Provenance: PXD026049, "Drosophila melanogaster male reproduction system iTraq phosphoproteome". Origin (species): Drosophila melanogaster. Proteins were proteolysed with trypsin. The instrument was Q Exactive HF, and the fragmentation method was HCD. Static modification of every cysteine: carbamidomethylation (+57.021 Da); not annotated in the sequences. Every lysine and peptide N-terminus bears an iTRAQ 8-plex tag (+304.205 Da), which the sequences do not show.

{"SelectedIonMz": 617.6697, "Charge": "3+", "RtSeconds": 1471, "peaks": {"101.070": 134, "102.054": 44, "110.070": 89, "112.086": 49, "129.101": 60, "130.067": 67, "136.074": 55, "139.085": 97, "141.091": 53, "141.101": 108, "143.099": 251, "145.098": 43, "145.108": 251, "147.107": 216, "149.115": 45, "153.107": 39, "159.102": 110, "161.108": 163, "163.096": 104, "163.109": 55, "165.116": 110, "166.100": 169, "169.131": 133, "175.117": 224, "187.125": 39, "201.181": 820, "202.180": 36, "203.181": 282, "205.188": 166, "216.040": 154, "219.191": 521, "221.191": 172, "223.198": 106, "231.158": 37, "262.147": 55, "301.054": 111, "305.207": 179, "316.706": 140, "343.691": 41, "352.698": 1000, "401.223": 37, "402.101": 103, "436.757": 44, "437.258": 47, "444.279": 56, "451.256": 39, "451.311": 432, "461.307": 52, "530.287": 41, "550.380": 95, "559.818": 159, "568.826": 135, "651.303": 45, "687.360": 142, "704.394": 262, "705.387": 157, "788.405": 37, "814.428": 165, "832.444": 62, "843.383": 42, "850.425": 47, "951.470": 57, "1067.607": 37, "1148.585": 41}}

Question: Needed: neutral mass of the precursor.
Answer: 1849.987 Da, found by subtracting 1.00728 from the m/z and multiplying the difference by 3.

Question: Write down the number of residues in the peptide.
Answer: Length: 10 residues.

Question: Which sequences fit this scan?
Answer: RQDPVTGY[+79.9663]VK - confident

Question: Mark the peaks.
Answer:
451.311	y1+
550.380	y2+
850.425	y4+
951.470	y5+
461.307	b1+
231.158	b1++
704.394	b3+
352.698	b3++
401.223	b4++
651.303	b8++
687.360	b3-NH3+
343.691	b3-H2O++
402.101	int TGY[+79.9663]
101.070	Q immonium
112.086	R-NH3 immonium
136.074	Y immonium
216.040	Y(ph) immonium
305.207	tag ion

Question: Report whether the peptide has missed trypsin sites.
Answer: Missed sites: 1, after R1.

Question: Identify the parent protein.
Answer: Isoform B of Signal transducer and transcription activator (Stat92E, Q24151-3), residues 571 to 580.

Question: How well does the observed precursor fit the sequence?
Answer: The deviation from the calculated m/z of 617.6710 is -2.2 ppm.